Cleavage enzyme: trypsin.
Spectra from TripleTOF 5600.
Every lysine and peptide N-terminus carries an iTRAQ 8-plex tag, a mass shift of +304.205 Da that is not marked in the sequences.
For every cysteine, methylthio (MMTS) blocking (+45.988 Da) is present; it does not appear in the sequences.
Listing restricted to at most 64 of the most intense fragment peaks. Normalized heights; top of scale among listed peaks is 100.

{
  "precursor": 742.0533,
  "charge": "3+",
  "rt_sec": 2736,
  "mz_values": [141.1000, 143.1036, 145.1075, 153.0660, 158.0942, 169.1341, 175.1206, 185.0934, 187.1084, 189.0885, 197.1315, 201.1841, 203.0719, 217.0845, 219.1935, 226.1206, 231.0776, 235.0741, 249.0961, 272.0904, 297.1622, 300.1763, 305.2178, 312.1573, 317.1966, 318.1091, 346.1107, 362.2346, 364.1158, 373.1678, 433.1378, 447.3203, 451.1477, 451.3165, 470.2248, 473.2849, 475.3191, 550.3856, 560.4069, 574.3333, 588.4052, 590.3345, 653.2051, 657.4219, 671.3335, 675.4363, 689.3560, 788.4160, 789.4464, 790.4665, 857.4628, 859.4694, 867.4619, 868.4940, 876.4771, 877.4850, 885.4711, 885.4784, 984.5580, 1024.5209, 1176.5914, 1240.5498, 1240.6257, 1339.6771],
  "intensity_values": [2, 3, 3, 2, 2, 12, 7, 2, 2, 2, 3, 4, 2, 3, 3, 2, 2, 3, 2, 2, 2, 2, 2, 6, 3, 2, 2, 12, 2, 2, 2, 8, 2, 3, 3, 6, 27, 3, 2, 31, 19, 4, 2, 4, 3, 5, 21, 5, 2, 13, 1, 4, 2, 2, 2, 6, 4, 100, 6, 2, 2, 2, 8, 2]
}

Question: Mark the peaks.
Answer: 158.0942 = y1-NH3, 175.1206 = y1, 189.0885 = int(TD-CO), 217.0845 = int(TD), 235.0741 = int(SM(ox)), 312.1573 = int(DVP), 317.1966 = y3, 346.1107 = int(M(ox)TD-H2O), 362.2346 = b1, 364.1158 = int(M(ox)TD), 447.3203 = a2, 451.1477 = int(DSM(ox)T), 470.2248 = int(PVDTG), 473.2849 = y5, 475.3191 = b2, 560.4069 = a3, 574.3333 = y6, 588.4052 = b3, 657.4219 = b4-H2O, 675.4363 = b4, 689.3560 = y7, 788.4160 = y8, 790.4665 = b5, 859.4694 = b6-H2O, 867.4619 = y9-H2O, 877.4850 = b6, 885.4784 = y9, 984.5580 = y10, 1024.5209 = b7, 1240.6257 = b9, 1339.6771 = b10

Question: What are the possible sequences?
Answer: GLLSDSM(ox)TDVPVDTGVAAR
Certainty: confident, 99%
Could also be: n/a

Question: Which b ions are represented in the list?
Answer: b1, b2, b3, b4, b5, b6, b7, b9 and b10.

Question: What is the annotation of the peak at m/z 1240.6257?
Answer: mz=1240.6257; ion=b9; description=the first 9 residues (GLLSDSMTD), charge 1+

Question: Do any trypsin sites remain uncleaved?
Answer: No, none.

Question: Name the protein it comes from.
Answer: Tumor protein D54 (TPD52L2, O43399), residues 16 to 34.